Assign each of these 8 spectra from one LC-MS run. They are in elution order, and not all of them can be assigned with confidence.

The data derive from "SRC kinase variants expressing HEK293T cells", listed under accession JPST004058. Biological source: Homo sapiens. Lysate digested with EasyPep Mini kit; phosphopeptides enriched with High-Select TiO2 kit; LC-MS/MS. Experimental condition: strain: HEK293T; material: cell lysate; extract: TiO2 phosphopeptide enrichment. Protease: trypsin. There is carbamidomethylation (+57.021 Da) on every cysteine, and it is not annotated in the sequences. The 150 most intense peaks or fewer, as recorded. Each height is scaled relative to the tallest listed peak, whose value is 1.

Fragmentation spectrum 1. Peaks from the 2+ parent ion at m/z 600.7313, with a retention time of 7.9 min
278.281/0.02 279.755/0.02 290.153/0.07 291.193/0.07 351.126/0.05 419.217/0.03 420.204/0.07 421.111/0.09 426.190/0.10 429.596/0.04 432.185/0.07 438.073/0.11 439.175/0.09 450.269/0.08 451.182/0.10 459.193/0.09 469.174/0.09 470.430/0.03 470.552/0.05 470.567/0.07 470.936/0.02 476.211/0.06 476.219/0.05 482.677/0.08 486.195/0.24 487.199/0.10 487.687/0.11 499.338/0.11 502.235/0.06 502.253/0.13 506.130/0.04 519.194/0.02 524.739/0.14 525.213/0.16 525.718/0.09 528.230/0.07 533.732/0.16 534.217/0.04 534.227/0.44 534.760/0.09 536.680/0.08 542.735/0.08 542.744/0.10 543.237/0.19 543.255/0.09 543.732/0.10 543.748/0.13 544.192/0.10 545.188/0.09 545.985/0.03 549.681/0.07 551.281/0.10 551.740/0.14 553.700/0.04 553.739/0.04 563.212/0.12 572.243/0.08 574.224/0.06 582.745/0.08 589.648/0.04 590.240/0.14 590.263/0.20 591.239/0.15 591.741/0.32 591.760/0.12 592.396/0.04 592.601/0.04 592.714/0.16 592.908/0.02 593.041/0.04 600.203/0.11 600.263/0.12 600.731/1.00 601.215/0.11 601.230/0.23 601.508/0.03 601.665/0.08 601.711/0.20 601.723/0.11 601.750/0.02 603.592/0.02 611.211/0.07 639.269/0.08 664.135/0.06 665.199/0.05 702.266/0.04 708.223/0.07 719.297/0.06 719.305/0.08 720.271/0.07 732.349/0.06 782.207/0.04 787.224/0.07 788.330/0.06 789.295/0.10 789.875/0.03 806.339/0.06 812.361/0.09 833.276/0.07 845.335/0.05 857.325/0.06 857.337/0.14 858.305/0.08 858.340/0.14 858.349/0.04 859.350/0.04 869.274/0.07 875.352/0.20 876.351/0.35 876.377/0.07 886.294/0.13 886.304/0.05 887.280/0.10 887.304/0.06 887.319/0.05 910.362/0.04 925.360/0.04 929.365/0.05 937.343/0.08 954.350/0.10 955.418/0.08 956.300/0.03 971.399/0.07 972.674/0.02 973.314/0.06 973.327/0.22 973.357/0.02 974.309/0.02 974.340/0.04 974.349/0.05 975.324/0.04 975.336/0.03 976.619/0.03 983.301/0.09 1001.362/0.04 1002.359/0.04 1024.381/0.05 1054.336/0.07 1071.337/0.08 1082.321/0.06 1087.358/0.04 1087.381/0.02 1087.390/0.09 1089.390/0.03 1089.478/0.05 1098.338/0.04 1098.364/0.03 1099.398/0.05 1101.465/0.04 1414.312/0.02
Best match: LNSS[Phospho]ENGEDR (confidence 0.75); else LNS[Phospho]SENGEDR (confidence 0.25)
The doubt is over which residue is modified.
Neutral mass: 1199.448 Da
Marked peaks for the first candidate:
  459.193 y4-NH3
  476.211 y4
  544.192 y9^2+
  551.740 precursor-H3PO4^2+
  572.243 y5-H2O
  590.263 y5
  600.731 precursor^2+
  601.230 precursor^2+ M+1
  611.211 b5
  702.266 y6-NH3
  708.223 b6-NH3
  719.297 y6
  788.330 y7-H3PO4
  869.274 y7-NH3
  875.352 y8-H3PO4
  886.294 y7
  887.304 y7 M+1
  956.300 y8-NH3
  973.327 y8
  1087.390 y9

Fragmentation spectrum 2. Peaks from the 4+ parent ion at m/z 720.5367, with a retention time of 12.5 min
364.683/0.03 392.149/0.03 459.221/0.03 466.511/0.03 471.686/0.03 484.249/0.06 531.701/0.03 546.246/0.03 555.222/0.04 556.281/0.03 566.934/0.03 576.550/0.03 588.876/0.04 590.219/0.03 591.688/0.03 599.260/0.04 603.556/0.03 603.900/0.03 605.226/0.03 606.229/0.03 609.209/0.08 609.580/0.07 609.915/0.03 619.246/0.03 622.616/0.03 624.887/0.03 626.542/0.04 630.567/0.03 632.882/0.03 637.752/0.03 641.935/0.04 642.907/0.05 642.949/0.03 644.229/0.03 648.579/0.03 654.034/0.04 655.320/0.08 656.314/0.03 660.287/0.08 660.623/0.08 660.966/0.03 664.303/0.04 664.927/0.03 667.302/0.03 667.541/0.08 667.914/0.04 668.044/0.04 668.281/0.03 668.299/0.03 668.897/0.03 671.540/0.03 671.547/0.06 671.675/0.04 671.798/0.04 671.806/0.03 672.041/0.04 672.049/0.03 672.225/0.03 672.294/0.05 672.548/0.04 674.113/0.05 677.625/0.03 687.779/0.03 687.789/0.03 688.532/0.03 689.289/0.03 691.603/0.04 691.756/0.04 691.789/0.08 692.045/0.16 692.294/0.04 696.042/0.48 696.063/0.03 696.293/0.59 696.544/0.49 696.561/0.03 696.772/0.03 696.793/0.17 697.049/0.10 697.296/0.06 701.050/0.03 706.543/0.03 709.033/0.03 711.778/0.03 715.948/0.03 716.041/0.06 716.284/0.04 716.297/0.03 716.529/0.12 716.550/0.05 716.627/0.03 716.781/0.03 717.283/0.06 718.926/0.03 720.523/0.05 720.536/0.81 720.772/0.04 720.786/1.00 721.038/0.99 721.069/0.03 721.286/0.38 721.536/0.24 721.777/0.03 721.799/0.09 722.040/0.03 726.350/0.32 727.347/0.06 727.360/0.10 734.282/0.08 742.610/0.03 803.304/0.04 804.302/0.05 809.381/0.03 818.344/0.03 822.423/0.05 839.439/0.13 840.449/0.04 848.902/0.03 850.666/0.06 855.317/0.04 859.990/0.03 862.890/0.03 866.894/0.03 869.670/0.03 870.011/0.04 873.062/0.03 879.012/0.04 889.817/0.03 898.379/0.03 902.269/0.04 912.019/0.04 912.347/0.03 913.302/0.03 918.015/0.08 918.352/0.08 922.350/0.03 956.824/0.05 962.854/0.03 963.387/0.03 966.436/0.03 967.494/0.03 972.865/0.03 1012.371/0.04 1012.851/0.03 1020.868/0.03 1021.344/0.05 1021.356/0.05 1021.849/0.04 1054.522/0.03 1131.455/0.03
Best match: KSDGACDS[Phospho]PSSDKENS[Phospho]SQIAQDHQK (confidence 0.30); else KSDGACDS[Phospho]PSS[Phospho]DKENSSQIAQDHQK (confidence 0.25); else KSDGACDS[Phospho]PS[Phospho]SDKENSSQIAQDHQK (confidence 0.25)
The doubt is over which residue is modified.
Neutral mass: 2878.118 Da
Marked peaks for the first candidate:
  459.221 b5
  484.249 y8^2+
  609.209 b16^3+
  619.246 b6
  655.320 y5
  660.287 y17^3+
  660.623 y17^3+ M+1
  668.281 y11^2+
  696.042 precursor-H3PO4^4+
  696.293 precursor-H3PO4^4+ M+1
  696.544 precursor-H3PO4^4+ M+2
  696.793 precursor-H3PO4^4+ M+3
  715.948 y18^3+
  716.041 precursor-H2O^4+
  716.284 precursor-NH3^4+
  716.297 precursor-H2O^4+ M+1
  716.529 precursor-NH3^4+ M+1
  716.550 precursor-H2O^4+ M+2
  716.781 precursor-NH3^4+ M+2
  720.536 precursor^4+
  720.786 precursor^4+ M+1
  721.038 precursor^4+ M+2
  721.286 precursor^4+ M+3
  726.350 y6
  727.347 y6 M+1
  727.360 y6 M+1
  734.282 b7
  803.304 b8-H3PO4
  822.423 y7-NH3
  839.439 y7
  840.449 y7 M+1
  848.902 y15-H3PO4^2+
  913.302 b16^2+
  956.824 b17^2+
  967.494 y8
  1020.868 b18^2+
  1054.522 y9

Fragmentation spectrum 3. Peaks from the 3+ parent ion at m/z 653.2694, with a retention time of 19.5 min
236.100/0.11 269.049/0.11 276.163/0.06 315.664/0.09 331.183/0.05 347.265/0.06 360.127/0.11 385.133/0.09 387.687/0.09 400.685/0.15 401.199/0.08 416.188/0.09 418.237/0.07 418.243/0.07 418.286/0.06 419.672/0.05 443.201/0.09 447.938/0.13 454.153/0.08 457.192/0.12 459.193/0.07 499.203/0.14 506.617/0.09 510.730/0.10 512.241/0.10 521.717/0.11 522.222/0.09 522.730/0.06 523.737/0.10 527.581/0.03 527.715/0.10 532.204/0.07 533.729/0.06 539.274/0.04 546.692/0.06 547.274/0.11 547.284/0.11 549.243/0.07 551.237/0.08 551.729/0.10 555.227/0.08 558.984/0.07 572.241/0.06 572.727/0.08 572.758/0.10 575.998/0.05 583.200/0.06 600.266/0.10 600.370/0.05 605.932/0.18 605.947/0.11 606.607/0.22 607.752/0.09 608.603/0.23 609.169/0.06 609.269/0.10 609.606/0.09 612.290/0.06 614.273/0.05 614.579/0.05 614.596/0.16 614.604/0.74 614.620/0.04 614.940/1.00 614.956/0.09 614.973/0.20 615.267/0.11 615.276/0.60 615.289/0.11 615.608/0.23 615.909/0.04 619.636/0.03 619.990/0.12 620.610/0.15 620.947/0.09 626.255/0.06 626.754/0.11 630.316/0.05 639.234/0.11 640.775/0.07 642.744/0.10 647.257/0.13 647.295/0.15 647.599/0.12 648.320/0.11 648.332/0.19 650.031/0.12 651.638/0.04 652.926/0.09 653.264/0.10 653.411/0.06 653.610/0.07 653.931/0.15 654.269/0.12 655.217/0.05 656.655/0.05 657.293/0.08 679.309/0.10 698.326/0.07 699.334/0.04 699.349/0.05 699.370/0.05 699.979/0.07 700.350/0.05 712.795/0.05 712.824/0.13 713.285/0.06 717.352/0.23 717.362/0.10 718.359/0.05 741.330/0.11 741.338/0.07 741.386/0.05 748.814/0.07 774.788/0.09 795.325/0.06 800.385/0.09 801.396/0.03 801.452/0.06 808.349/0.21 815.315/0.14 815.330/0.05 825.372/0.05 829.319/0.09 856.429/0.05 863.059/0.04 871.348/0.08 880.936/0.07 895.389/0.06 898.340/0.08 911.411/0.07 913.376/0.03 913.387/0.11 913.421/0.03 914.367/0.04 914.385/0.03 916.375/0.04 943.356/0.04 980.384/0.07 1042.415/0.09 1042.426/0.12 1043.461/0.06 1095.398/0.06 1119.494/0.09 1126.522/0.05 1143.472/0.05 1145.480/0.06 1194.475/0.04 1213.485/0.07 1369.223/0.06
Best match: VY[Phospho]RIEGDETS[Phospho]TEAATR (confidence 0.95)
Bond coverage: 11 of 15
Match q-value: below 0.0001
Neutral mass: 1956.786 Da
Marked peaks:
  276.163 y2
  315.664 y6-H2O^2+
  418.243 y4
  457.192 b7^2+
  499.203 b3
  521.717 b8^2+
  522.222 b8^2+ M+1
  547.284 y5
  572.241 b9^2+
  612.290 b4
  620.610 precursor-H3PO4^3+
  620.947 precursor-H3PO4^3+ M+1
  630.316 y6-H2O
  647.257 precursor-H2O^3+
  648.332 y6
  717.352 y7-H3PO4
  718.359 y7-H3PO4 M+1
  741.330 b5
  808.349 y14^2+
  815.315 y7
  913.387 b7
  914.385 b7 M+1
  916.375 y8
  1042.426 b8
  1119.494 y11-H3PO4
  1143.472 b9

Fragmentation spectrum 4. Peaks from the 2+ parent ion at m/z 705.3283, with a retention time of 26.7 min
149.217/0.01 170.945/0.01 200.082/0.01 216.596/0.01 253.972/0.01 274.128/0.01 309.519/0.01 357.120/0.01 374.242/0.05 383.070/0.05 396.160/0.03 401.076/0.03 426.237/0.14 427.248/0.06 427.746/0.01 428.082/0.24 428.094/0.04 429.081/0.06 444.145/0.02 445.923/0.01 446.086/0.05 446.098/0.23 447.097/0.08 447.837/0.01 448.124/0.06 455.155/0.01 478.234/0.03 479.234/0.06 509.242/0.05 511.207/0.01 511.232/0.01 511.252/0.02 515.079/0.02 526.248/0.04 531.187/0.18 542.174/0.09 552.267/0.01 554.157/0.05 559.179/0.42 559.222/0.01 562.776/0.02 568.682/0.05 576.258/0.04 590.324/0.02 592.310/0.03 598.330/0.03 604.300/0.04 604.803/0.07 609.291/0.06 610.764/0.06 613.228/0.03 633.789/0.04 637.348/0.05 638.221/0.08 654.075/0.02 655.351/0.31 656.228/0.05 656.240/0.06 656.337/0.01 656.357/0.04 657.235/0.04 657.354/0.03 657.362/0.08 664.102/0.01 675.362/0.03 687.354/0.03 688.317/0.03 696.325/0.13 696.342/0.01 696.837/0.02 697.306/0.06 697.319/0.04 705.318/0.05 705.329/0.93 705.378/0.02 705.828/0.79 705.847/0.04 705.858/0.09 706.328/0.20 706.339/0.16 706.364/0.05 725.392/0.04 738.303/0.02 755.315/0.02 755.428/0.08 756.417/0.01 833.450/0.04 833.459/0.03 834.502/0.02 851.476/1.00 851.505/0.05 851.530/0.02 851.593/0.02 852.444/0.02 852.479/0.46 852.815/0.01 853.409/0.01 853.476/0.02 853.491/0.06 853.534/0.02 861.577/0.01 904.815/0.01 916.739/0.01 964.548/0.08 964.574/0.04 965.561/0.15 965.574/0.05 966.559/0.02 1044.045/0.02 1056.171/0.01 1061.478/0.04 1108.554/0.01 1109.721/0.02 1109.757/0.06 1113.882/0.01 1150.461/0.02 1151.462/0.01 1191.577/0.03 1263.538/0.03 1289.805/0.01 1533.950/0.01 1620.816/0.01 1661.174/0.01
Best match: DSY[Phospho]LPVGSHNLK (confidence 0.99)
Bond coverage: 9 of 11
Neutral mass: 1408.642 Da
Marked peaks:
  357.120 internal Y[Phospho]L
  374.242 y3
  396.160 internal GSHN
  426.237 y8^2+
  428.082 b3-H2O
  446.098 b3
  447.097 b3 M+1
  531.187 a4
  559.179 b4
  598.330 y5
  604.300 y10^2+
  637.348 y6-H2O
  638.221 b5-H2O
  655.351 y6
  656.228 b5
  656.337 precursor-H3PO4^2+
  696.325 precursor-H2O^2+
  705.329 precursor^2+
  705.828 precursor^2+ M+1
  706.328 precursor^2+ M+2
  755.315 b6
  833.459 y8-H2O
  851.476 y8
  964.548 y9
  1150.461 b10
  1151.462 b10 M+1
  1263.538 b11

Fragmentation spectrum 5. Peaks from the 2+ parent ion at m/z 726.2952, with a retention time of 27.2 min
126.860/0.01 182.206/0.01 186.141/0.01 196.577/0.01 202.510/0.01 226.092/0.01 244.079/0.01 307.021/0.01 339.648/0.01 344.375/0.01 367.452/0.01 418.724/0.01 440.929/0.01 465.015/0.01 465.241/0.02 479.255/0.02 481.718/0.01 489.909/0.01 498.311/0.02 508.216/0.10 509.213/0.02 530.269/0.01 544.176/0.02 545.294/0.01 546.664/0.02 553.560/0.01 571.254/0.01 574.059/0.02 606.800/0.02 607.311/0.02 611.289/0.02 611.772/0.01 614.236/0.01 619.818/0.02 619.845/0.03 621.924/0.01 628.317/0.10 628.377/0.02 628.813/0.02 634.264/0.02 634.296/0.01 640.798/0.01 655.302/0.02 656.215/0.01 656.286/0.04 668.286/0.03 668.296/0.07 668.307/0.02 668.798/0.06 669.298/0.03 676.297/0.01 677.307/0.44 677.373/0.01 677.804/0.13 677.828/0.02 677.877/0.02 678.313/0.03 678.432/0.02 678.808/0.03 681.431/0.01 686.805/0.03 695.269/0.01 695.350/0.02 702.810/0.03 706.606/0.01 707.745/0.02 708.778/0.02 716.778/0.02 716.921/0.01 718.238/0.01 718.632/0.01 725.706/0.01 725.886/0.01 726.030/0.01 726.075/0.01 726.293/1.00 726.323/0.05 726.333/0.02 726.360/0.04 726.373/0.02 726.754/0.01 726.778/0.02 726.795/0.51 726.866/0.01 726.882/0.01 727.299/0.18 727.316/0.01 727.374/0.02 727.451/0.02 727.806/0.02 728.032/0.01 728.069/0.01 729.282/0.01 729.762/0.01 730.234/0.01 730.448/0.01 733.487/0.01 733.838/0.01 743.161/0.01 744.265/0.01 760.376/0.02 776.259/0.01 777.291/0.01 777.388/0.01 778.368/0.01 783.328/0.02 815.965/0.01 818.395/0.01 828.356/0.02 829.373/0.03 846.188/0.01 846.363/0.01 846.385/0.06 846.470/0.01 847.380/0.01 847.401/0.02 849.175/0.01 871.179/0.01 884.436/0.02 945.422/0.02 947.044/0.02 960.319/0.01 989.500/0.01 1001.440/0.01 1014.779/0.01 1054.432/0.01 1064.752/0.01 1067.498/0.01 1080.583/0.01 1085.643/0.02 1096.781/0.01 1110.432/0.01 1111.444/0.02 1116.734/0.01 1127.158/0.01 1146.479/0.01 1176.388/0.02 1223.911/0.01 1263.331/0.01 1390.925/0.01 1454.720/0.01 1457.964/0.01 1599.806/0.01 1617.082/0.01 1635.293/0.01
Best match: RGPSFMTS[Phospho]PS[Phospho]PK (confidence 0.80); else RGPSFMT[Phospho]SPS[Phospho]PK (confidence 0.10)
The doubt is over which residue is modified.
Neutral mass: 1450.576 Da
Marked peaks for the first candidate:
  339.648 y6-H3PO4^2+
  508.216 y4
  545.294 b5
  677.307 precursor-H3PO4^2+
  677.804 precursor-H3PO4^2+ M+1
  726.293 precursor^2+
  776.259 y6
  846.385 b8-H3PO4
  847.380 b8-H3PO4 M+1
  1110.432 b10-H3PO4

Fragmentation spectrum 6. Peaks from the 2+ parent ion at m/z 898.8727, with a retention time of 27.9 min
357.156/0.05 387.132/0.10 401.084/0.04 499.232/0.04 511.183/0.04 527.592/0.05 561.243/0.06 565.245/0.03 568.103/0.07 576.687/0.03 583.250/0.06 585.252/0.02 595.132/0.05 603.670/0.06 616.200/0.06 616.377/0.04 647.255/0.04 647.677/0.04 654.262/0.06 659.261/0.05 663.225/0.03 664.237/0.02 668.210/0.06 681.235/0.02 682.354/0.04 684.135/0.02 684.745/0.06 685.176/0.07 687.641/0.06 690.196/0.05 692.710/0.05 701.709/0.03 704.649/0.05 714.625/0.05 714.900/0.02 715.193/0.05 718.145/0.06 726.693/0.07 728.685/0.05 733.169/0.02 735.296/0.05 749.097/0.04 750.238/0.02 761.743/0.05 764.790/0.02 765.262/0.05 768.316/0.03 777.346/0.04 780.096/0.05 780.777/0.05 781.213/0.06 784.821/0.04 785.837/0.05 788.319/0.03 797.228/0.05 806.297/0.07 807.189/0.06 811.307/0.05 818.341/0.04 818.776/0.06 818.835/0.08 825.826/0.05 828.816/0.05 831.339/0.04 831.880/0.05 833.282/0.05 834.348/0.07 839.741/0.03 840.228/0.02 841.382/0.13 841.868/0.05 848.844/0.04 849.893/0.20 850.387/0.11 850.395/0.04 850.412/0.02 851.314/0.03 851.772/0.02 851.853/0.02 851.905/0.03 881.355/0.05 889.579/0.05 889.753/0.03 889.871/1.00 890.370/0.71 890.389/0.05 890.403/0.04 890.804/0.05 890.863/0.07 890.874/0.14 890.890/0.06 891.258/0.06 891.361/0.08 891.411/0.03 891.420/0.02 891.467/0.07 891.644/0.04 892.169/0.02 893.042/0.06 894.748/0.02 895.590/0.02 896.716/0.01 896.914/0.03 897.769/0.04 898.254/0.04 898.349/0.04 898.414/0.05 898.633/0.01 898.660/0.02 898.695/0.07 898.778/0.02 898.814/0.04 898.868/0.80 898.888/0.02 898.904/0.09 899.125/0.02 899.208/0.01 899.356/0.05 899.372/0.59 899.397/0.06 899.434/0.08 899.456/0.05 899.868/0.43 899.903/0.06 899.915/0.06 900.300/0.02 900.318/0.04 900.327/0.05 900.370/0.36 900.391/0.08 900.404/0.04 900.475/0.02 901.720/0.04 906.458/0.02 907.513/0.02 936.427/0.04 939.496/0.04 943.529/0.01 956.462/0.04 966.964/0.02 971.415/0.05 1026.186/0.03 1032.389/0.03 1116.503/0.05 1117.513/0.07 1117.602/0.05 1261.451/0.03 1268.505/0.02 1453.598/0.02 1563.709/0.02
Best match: EPCIT[Phospho]PS[Phospho]GITYDRK (confidence 0.65); else EPCIT[Phospho]PSGITY[Phospho]DRK (confidence 0.15)
The doubt is over which residue is modified.
Neutral mass: 1795.731 Da
Marked peaks for the first candidate:
  387.132 b3
  583.250 b5-H3PO4
  663.225 b5-H2O
  681.235 b5
  682.354 y5
  785.837 y12^2+
  825.826 b13^2+
  834.348 y13^2+
  849.893 precursor-H3PO4^2+
  850.395 precursor-H3PO4^2+ M+1
  889.871 precursor-H2O^2+
  890.370 precursor-H2O^2+ M+1
  898.868 precursor^2+
  1116.503 y9

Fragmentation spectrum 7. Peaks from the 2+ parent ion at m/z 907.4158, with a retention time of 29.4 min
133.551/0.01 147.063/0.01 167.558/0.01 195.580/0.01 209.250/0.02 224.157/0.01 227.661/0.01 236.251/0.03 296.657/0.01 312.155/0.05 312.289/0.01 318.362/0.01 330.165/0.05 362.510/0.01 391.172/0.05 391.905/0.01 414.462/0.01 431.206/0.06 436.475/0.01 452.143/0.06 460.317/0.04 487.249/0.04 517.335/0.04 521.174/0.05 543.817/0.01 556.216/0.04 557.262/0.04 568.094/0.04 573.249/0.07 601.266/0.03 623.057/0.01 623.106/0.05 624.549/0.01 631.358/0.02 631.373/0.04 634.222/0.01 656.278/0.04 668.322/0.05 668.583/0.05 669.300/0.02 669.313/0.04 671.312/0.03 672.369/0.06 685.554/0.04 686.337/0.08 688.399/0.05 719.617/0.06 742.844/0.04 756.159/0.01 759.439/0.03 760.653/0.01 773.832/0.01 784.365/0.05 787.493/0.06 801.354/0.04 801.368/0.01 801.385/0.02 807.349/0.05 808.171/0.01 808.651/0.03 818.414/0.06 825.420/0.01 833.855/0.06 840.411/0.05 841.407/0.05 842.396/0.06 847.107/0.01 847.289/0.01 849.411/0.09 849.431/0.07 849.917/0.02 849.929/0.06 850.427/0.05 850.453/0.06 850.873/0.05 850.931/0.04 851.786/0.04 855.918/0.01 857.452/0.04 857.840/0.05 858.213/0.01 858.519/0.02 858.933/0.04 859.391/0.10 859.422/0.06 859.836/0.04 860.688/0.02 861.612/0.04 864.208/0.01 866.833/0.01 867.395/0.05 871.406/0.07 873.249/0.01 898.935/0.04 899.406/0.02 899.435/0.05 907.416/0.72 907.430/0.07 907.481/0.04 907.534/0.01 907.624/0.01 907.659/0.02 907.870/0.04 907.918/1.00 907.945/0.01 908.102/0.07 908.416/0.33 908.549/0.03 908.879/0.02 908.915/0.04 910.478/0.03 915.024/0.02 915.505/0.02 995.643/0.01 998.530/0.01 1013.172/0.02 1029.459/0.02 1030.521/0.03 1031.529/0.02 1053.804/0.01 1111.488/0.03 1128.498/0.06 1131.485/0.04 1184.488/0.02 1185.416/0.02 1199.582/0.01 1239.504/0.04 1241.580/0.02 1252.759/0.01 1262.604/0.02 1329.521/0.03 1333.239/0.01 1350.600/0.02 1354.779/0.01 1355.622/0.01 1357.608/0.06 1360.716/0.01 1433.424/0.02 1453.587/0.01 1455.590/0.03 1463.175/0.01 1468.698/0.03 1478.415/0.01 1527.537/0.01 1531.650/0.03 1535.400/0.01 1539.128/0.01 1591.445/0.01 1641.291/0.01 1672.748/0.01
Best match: LSEENIDS[Phospho]SAGNGVLTK (confidence 0.55); else LSEENIDSS[Phospho]AGNGVLTK (confidence 0.45)
The doubt is over which residue is modified.
Neutral mass: 1812.817 Da
Marked peaks for the first candidate:
  312.155 b3-H2O
  330.165 b3
  460.317 y4
  517.335 y5
  556.216 b5-NH3
  573.249 b5
  631.373 y6
  668.322 b6-H2O
  669.313 b6-NH3
  686.337 b6
  688.399 y7
  742.844 y14^2+
  759.439 y8
  801.368 b7
  807.349 y15^2+
  850.873 y16^2+
  907.416 precursor^2+
  915.505 y10-H3PO4
  1030.521 y11-H3PO4
  1031.529 y11-H3PO4 M+1
  1111.488 y11-NH3
  1128.498 y11
  1241.580 y12
  1355.622 y13
  1453.587 b14
  1468.698 b15-H3PO4

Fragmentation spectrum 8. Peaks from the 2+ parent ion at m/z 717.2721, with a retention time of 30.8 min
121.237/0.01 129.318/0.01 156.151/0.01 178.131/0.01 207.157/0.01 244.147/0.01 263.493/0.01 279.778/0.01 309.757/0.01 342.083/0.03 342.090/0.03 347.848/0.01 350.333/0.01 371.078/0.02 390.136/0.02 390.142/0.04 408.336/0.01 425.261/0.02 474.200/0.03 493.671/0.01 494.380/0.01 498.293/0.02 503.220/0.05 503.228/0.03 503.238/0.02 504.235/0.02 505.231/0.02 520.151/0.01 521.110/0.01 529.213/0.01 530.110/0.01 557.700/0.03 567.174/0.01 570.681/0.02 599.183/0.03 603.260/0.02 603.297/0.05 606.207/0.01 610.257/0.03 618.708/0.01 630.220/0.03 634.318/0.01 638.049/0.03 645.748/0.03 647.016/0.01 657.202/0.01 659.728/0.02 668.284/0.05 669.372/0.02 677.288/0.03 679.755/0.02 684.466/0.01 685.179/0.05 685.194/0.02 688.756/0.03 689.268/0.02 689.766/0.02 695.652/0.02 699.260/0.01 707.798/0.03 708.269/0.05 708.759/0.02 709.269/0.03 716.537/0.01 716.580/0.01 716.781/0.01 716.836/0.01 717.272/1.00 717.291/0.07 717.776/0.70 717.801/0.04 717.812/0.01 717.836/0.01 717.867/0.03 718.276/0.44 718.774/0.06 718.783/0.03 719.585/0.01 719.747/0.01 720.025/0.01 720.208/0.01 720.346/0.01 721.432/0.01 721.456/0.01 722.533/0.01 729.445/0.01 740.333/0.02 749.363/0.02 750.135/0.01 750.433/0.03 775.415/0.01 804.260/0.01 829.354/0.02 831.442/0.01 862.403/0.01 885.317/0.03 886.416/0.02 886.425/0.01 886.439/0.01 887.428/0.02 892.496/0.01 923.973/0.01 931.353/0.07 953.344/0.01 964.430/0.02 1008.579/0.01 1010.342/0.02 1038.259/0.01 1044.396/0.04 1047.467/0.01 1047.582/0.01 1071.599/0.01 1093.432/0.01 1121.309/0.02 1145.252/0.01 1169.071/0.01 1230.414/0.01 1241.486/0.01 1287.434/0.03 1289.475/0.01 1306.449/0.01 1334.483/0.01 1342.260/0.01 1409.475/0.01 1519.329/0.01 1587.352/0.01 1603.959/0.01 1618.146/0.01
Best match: GSY[Phospho]CHFVLY[Phospho]K (confidence 0.99)
Bond coverage: 7 of 9
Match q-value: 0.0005
Neutral mass: 1432.530 Da
Marked peaks:
  390.142 y2
  503.228 y3
  530.110 b4-H2O
  603.260 internal FVLY[Phospho]
  668.284 precursor-H3PO4^2+
  679.755 y9-H2O^2+
  685.179 b5
  688.756 y9^2+
  708.269 precursor-H2O^2+
  708.759 precursor-NH3^2+
  717.272 precursor^2+
  717.776 precursor^2+ M+1
  749.363 y5
  886.425 y6
  1044.396 b8
  1287.434 b9
  1289.475 y8